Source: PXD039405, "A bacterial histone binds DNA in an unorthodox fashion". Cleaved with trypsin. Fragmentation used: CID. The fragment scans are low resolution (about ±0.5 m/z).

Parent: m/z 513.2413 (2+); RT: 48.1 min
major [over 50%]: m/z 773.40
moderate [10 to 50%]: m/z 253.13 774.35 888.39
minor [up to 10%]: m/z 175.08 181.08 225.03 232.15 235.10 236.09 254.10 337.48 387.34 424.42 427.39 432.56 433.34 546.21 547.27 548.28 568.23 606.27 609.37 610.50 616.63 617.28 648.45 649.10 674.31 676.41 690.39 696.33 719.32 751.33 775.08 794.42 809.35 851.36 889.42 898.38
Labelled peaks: y4 = 547.27 | y5 = 676.41 | y6 = 773.40 | y7 = 888.39 | b2 = 253.13 | b2-H2O = 235.10 | y6 13C = 774.35 | y7 13C = 889.42
Top candidate: HDPESWVR, probability 99%
Mods: none | Share of listed intensity explained: 80% | Protein: Uncharacterized protein (B9G79_00790, A0A1Z3N447) | Residues: 155-162 | Species: Bdellovibrio bacteriovorus | Residues whose order the peaks leave open: S5-R8